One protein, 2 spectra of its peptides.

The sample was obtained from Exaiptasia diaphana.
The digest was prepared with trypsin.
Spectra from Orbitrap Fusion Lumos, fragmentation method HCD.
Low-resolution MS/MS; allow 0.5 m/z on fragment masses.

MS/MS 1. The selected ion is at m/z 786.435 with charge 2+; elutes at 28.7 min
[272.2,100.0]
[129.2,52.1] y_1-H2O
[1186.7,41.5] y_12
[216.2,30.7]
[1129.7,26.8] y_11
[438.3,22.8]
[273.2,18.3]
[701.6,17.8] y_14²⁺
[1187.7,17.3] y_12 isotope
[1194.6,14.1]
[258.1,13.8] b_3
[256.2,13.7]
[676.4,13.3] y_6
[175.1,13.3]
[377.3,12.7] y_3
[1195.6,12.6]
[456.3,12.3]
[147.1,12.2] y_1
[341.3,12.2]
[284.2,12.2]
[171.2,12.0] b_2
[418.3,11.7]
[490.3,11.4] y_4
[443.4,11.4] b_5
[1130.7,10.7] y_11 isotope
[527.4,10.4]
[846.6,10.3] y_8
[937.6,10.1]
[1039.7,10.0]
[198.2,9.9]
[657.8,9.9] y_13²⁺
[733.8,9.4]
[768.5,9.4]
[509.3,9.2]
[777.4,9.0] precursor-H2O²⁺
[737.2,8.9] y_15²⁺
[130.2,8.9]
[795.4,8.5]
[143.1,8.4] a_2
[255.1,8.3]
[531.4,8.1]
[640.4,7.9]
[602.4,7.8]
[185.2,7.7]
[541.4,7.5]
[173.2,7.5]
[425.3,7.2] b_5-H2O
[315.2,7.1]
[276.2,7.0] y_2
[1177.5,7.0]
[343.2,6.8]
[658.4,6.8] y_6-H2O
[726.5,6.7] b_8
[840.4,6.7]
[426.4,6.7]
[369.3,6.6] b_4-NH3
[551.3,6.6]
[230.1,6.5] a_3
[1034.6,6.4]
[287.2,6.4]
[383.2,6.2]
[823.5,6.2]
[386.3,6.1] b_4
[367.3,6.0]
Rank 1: VASKGPGEGISVLTEK (confidence 99%)

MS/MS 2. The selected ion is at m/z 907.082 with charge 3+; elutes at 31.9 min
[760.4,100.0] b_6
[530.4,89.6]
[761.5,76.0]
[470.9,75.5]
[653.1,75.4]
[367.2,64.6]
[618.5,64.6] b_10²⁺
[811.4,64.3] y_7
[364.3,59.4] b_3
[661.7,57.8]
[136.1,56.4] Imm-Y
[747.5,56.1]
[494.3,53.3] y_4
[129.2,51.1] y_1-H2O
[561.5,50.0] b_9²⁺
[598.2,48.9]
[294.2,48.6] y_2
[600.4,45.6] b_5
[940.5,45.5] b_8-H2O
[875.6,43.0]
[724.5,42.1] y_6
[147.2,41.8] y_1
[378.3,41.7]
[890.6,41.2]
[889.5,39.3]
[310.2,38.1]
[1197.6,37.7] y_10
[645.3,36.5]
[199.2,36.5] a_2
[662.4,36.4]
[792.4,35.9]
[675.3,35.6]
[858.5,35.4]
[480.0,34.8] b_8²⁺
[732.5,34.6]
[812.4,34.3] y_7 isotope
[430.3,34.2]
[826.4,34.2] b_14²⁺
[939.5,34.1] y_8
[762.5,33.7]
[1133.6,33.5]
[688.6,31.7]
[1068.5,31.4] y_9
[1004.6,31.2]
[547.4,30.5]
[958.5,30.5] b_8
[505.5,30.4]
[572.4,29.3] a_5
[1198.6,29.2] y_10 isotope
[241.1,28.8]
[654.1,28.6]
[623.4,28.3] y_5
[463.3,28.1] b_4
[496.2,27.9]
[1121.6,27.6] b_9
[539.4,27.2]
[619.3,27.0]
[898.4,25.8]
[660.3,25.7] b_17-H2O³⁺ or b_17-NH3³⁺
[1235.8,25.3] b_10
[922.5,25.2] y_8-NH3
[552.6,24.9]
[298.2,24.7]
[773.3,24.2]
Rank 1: ILHVHC[Carbamidomethyl]PTYNSAEEEQSTESLM[Oxidation]K (confidence 99%)

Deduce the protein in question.
Macro domain-containing protein (A0A913XVY8).

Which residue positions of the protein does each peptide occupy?
VASKGPGEGISVLTEK (171-186), ILHVHCPTYNSAEEEQSTESLMK (267-289).

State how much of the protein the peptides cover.
Out of 367 residues, 39; that is 11%.